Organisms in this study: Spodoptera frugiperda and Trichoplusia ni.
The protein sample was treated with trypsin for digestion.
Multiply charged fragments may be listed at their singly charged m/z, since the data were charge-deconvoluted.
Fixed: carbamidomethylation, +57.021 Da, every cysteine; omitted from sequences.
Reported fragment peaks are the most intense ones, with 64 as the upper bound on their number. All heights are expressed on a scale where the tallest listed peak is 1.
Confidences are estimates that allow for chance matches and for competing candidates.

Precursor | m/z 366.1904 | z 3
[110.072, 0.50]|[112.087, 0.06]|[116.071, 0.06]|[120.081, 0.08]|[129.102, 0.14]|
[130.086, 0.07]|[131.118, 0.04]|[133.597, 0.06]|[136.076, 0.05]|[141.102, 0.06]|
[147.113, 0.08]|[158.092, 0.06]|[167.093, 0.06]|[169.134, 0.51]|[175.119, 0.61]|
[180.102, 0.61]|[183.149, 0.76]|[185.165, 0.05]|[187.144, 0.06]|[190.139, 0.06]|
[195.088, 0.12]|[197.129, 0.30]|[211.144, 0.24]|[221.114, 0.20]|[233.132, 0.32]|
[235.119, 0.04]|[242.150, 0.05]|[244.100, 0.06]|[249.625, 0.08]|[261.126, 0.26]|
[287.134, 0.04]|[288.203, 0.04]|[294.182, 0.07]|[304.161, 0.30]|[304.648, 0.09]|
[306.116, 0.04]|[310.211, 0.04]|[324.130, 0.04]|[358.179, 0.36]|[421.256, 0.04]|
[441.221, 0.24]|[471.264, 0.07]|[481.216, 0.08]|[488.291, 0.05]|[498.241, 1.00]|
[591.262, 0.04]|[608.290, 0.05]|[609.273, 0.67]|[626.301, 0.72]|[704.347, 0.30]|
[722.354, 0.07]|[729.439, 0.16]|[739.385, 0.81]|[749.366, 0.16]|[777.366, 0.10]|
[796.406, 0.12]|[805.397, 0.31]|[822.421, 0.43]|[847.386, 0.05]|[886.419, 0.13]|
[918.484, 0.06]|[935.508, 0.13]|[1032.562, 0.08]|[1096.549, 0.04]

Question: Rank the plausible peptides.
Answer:
  PLM[Oxidation]LQGHER 0.99

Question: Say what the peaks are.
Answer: y1 = 175.119; y2 = 304.161; y3 = 441.221; y3 2+ = 221.114; y4 = 498.241; y4 2+ = 249.625; y5 = 626.301; y6 = 739.385; y7 = 886.419; b2 = 211.144; b3 = 358.179; b4 = 471.264; y1-NH3 = 158.092; y2-NH3 = 287.134; y4-NH3 = 481.216; y5-H2O = 608.290; y5-NH3 = 609.273; y5-H2O 2+ = 304.648; y6-NH3 = 722.354; y7-CH4SO = 822.421; y8-CH4SO = 935.508; b3-CH4SO = 294.182; a2 = 183.149; internal-GH-CO = 167.093; internal-GH = 195.088; internal-LM[Oxidation]-CO = 233.132; internal-LQ = 242.150; internal-LM[Oxidation] = 261.126; internal-GHE = 324.130; immonium H = 110.072; immonium R-NH3 = 112.087

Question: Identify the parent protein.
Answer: Eukaryotic translation initiation factor 3 subunit I (LOC118262336, A0A9R0CU55, Spodoptera frugiperda), residues 3 to 11 (other genes whose proteins hold it: 2).

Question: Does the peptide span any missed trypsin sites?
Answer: Zero.